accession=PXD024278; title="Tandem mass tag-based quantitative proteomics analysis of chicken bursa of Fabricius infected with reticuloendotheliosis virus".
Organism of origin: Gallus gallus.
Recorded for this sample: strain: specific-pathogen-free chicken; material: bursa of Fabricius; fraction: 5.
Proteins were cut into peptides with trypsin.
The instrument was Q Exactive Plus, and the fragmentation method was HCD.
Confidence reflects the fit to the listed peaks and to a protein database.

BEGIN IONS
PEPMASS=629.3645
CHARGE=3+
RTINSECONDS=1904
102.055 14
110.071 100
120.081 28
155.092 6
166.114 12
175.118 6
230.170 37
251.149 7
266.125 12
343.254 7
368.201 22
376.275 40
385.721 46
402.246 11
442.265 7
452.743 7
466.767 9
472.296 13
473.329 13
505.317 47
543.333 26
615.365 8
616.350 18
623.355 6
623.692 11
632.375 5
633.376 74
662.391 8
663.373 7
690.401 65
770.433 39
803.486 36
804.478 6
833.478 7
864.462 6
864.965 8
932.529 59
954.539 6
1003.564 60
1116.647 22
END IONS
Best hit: (tmt)-LEAFIEALHQEK(tmt), 0.99
PTMs: a TMT 6/10/11-plex tag on the N-terminus and a TMT 6/10/11-plex tag on K12; Elemental formula: C81[13C]8H142N18[15N]2O24; Precursor mass error: +0.1 ppm; Bonds covered: 11 of 11; Protein: Dynamin-like GTPase OPA1, mitochondrial (OPA1, Q5F499); Protein's organism: Gallus gallus
Fragment annotation: 102.055 is E immonium; 110.071 is H immonium; 120.081 is F immonium; 230.170 is cleaved tag; 251.149 is internal-LH; 266.125 is internal-HQ; 343.254 is b1; 376.275 is y1; 385.721 is y4^2+; 442.265 is y5^2+; 472.296 is b2; 505.317 is y2; 543.333 is b3; 615.365 is y3-H2O; 616.350 is y3-NH3; 623.355 is precursor-H2O^3+; 623.692 is precursor-NH3^3+; 633.376 is y3; 663.373 is y9-H2O^2+; 690.401 is b4; 770.433 is y4; 803.486 is b5; 932.529 is b6; 1003.564 is b7; 1116.647 is b8